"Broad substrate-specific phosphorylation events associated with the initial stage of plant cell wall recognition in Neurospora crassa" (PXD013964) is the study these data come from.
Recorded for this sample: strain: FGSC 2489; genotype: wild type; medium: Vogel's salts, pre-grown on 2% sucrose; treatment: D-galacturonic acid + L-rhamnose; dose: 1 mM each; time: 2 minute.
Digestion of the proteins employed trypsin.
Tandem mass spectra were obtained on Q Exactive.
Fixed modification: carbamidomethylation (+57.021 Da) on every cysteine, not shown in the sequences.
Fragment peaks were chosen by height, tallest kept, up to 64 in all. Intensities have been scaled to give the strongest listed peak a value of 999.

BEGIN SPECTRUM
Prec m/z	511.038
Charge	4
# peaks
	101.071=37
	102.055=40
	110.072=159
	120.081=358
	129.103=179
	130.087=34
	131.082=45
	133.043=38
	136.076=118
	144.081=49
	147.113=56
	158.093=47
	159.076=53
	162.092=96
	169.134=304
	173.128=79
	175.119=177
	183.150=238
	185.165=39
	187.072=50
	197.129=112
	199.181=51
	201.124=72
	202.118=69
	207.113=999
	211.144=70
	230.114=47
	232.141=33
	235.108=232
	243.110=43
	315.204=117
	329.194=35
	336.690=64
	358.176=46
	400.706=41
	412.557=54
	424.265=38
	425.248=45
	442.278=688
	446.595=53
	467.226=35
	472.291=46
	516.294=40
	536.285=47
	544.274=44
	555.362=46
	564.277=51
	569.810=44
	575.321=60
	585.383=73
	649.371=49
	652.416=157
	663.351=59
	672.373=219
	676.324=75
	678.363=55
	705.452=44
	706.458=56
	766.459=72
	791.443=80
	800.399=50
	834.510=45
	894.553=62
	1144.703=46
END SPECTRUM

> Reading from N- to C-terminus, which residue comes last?
R = arginine.

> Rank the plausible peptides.
1. SFPVETHVHIKNPIPLGR, probability 0.99

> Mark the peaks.
102.06 is immonium E | 110.07 is immonium H | 120.08 is immonium F | 158.09 is y1-NH3 | 169.13 is PV-CO internal | 175.12 is y1 | 183.15 is PI-CO internal | 197.13 is PV internal | 207.11 is a2 | 211.14 is PI internal | 232.14 is y2 | 235.11 is b2 | 424.27 is y4-H2O | 425.25 is y4-NH3 | 442.28 is y4 | 467.23 is VETH internal | 555.36 is y5 | 564.28 is PVETH internal | 652.42 is y6 | 663.35 is PVETHV internal | 766.46 is y7 | 894.55 is y8 | 1144.70 is y10

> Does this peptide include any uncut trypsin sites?
The count is 1, after K11.

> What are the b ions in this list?
b2.